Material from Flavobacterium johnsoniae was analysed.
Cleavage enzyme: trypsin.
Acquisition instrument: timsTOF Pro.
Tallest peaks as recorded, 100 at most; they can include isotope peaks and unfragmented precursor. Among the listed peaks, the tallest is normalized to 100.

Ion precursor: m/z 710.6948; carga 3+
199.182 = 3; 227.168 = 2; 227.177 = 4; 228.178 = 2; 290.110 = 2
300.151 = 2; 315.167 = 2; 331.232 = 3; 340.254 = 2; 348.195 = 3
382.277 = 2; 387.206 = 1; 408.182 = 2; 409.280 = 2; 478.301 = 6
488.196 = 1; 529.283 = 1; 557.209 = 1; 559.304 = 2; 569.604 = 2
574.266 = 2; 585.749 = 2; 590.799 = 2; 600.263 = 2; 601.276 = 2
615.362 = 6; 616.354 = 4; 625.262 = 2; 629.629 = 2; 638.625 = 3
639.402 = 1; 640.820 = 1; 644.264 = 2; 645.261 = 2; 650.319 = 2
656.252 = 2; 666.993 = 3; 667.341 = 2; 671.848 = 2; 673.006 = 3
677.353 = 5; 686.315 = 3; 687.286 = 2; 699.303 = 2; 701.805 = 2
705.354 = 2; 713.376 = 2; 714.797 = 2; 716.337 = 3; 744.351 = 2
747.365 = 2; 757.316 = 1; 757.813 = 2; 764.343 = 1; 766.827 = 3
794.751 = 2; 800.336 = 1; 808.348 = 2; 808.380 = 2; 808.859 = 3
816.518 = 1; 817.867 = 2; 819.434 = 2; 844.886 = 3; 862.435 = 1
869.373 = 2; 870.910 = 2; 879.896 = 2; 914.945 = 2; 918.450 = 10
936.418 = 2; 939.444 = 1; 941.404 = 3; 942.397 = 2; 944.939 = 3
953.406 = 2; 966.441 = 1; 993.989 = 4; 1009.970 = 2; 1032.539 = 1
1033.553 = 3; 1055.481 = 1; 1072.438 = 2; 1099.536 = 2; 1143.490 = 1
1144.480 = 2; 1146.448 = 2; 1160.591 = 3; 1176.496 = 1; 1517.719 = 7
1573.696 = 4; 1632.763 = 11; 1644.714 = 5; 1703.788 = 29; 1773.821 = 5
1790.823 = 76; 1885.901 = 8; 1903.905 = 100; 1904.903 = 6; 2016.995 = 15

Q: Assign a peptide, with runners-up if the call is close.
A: LLLSAN(+0.98)GYHEIGMDHFALK
Confidence: 0.98
Other possibilities: none close

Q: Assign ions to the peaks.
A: [(331.232, "y3+"), (478.301, "y4+"), (615.362, "y5+"), (918.450, "y8+"), (1160.591, "y10+"), (1517.719, "y13+"), (1632.763, "y14+"), (1703.788, "y15+"), (1790.823, "y16+"), (1903.905, "y17+"), (2016.995, "y18+"), (227.177, "b2+"), (340.254, "b3+"), (1099.536, "b10+"), (713.376, "y6-NH3+"), (640.820, "y11-NH3++"), (808.380, "y14-NH3++"), (1773.821, "y16-NH3+"), (1885.901, "y17-H2O+"), (409.280, "b4-H2O+"), (199.182, "a2+"), (1904.903, "y17+ 13C")]

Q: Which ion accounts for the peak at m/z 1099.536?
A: The peak at m/z 1099.536 is b10+: the first 10 residues (LLLSANGYHE), charge 1+.

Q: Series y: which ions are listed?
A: y3, y4, y5, y8, y10, y13, y14, y15, y16, y17 and y18.